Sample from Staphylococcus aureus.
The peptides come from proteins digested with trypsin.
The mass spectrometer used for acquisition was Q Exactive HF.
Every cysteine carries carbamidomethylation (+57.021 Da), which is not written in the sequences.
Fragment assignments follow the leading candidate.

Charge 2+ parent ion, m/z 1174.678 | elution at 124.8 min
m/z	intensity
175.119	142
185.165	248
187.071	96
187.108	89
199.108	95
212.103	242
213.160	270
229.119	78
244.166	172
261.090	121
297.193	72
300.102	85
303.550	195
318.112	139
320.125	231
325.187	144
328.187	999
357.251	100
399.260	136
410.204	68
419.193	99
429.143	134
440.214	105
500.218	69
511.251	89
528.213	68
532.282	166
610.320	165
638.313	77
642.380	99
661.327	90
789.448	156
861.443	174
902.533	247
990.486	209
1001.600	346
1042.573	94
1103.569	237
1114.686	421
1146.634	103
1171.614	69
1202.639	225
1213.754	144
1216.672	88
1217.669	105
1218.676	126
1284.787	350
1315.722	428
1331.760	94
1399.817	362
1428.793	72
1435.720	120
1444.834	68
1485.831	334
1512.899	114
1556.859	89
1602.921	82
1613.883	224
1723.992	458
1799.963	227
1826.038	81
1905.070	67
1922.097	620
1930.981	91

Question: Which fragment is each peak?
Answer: {"y(1)": 175.119, "a(2)": 185.165, "int DA": 187.071, "int PT": 199.108, "int PN": 212.103, "b(2)": 213.160, "int ID": 229.119, "int PNI": 325.187, "b(3)": 328.187, "int PTPN": 410.204, "int PNID": 440.214, "int PNIDA": 511.251, "int PNIDAV": 610.320, "int PTPNID": 638.313, "y(7)": 789.448, "y(8)": 902.533, "y(9)": 1001.600, "y(10)": 1114.686, "y(11)": 1213.754, "y(12)": 1284.787, "y(13)": 1399.817, "y(14)": 1512.899, "y(16)": 1723.992, "y(18)-NH3": 1905.070, "y(18)": 1922.097}

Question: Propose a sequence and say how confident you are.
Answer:
  VIDVPTPNIDAVIVIASTILER (0.99)

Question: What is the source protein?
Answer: 6-phosphogluconate dehydrogenase, decarboxylating (G0Z46_12745, A0A6G4QI60), residues 315 to 336 (other genes whose proteins hold it: 2).

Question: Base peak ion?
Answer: Peak at m/z 328.187, assigned b(3): the first 3 residues (VID), charge 1+.